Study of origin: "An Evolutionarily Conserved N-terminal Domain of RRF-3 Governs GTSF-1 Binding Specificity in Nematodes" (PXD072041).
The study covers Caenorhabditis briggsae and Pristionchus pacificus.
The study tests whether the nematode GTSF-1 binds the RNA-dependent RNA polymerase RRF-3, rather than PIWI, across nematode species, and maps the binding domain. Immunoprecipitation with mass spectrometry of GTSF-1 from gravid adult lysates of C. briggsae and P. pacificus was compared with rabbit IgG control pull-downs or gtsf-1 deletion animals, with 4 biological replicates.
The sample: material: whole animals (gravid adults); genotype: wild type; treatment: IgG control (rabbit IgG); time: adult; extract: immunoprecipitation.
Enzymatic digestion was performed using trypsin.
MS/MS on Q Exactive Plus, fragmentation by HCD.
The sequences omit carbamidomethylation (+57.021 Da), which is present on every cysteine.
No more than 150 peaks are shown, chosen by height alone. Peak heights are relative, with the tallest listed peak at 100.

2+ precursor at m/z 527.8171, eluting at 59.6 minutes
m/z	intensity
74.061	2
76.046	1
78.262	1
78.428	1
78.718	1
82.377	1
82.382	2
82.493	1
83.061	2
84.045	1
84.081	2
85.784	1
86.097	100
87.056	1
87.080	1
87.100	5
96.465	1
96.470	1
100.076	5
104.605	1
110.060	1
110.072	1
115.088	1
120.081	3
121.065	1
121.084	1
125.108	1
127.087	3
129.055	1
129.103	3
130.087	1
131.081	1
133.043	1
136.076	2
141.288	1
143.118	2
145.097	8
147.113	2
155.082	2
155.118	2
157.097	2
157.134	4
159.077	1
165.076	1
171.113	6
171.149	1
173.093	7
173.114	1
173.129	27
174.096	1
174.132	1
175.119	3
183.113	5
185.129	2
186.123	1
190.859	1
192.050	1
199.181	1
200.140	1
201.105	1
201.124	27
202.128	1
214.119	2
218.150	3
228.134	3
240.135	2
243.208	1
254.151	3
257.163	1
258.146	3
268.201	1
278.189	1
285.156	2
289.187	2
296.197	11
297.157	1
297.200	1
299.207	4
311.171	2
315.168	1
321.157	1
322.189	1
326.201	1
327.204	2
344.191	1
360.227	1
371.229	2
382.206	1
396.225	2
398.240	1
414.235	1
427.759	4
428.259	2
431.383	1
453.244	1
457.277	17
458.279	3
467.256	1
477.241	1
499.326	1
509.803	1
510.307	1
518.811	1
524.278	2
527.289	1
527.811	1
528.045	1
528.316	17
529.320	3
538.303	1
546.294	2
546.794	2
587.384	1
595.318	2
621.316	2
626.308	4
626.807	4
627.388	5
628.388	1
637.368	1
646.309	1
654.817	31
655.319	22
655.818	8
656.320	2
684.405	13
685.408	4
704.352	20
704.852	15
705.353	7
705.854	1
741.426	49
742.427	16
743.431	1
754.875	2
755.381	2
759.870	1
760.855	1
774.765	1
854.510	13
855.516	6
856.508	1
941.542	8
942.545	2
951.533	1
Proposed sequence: LSLGGVAPAAAK
Certainty: almost certain
Bonds covered: 10 of 11
Observed mass: 1053.620 Da
Order not shown by the fragments: V6-A7
Explained peaks: 84.081 imm(K-NH3), 86.097 imm(L/I), 87.100 imm(L/I)+i, 129.103 y_1-H2O, 130.087 y_1-NH3, 143.118 int(LG-CO), 147.113 y_1, 157.097 int(GV), 171.113 int(LG), 173.129 a_2, 174.132 a_2+i, 183.113 b_2-H2O, 200.140 y_2-H2O, 201.124 b_2, 202.128 b_2+i, 214.119 int(GGV), 218.150 y_2, 228.134 int(LGG), 240.135 int(APA), 258.146 int(SLG), 285.156 int(GGVA), 289.187 y_3, 296.197 b_3-H2O, 297.200 b_3-H2O+i, 311.171 int(APAA), 315.168 int(SLGG), 327.204 int(LGGV), 360.227 y_4, 371.229 b_4, 427.759 y_10²⁺, 428.259 y_10²⁺+i, 457.277 y_5, 458.279 y_5+i, 518.811 precursor-H2O²⁺, 627.388 y_7, 628.388 y_7+i, 684.405 y_8, 685.408 y_8+i, 741.426 y_9, 742.427 y_9+i, 743.431 y_9+2i, 854.510 y_10, 855.516 y_10+i, 941.542 y_11, 942.545 y_11+i